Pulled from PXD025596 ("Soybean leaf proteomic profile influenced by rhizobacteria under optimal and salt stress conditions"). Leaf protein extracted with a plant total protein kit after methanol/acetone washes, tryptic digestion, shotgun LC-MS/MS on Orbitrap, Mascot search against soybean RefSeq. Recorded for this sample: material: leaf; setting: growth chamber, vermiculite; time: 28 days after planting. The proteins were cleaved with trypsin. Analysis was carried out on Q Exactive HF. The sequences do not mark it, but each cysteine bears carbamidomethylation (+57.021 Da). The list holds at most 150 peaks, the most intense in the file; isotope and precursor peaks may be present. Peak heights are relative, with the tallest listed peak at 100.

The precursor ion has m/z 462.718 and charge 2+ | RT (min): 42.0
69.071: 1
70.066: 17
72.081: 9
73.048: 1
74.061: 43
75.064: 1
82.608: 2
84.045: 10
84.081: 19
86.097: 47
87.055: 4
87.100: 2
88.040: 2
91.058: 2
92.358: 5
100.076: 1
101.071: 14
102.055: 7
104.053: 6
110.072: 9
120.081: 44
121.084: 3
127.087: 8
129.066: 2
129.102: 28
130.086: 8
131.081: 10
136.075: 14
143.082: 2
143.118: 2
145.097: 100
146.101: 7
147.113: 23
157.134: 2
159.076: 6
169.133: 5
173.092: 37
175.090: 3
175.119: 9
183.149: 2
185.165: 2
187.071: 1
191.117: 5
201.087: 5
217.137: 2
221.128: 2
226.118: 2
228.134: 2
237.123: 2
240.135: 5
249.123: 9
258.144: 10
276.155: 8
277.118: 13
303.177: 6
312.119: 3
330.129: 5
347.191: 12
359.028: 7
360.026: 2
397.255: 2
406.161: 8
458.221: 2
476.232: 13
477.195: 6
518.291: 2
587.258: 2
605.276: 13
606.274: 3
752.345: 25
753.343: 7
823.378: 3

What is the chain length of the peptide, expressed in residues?
Length: 8 residues.

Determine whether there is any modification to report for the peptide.
None.

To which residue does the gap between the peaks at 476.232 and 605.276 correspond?
Here the gap is 129.044, a match for glutamate (E) with its residue mass of 129.043.

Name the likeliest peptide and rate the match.
TAFEEAEK - 99%

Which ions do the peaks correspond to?
147.113	y1
276.155	y2
347.191	y3
476.232	y4
605.276	y5
752.345	y6
823.378	y7
173.092	b2
129.102	y1-H2O
130.086	y1-NH3
258.144	y2-H2O
458.221	y4-H2O
74.061	a1
145.097	a2
201.087	EA internal
249.123	FE-CO internal
277.118	FE internal
312.119	EEA-H2O internal
330.129	EEA internal
406.161	FEE internal
477.195	AFEE internal
84.045	imm(E-H2O)
84.081	imm(K-NH3)
102.055	imm(E)
120.081	imm(F)
75.064	a1 13C
121.084	imm(F) 13C
146.101	a2 13C
606.274	y5 13C
753.343	y6 13C

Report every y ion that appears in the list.
y1, y2, y3, y4, y5, y6 and y7.

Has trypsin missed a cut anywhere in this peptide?
Zero.